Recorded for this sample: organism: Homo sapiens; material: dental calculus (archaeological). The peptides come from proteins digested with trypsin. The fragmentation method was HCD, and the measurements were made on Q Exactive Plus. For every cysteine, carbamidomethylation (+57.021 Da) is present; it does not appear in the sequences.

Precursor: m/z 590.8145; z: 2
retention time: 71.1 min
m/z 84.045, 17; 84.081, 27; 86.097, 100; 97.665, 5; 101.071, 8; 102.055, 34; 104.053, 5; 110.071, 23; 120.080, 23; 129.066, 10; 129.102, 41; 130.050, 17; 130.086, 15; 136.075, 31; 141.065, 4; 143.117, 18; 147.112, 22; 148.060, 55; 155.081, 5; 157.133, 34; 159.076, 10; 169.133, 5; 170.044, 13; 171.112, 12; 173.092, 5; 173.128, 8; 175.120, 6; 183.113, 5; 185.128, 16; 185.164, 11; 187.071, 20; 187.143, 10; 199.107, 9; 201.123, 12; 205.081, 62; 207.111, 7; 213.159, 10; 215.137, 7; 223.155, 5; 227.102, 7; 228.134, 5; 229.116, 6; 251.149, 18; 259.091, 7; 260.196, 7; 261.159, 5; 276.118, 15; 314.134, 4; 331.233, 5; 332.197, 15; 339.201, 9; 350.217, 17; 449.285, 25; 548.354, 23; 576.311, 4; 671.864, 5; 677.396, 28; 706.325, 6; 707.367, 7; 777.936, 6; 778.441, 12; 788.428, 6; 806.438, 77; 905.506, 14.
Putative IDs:
- HLVVVEEVAGE (confidence 99%)
Modified residues: none
Chemical formula: C52H85N13O18
Monoisotopic mass: 1179.6136 Da
Backbone bonds with an ion: 9 of 10
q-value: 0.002
Residues whose order the peaks leave open: H1-L2
Assigned peaks:
- immonium E-H2O, 84.045
- immonium L/I, 86.097
- int(AG-CO), 101.071
- immonium E, 102.055
- immonium H, 110.071
- int(AG), 129.066
- y1-H2O, 130.050
- int(VA-CO), 143.117
- y1, 148.060
- int(VA), 171.112
- int(LV-CO), 185.164
- y2-H2O, 187.071
- int(VE-CO), 201.123
- y2, 205.081
- int(LV), 213.159
- a2, 223.155
- int(VAG), 228.134
- int(VE), 229.116
- b2, 251.149
- int(EE), 259.091
- y3, 276.118
- b6²⁺, 339.201
- b3, 350.217
- b4, 449.285
- b5, 548.354
- b6, 677.396
- a7, 778.441
- b7-H2O, 788.428
- b7, 806.438
- b8, 905.506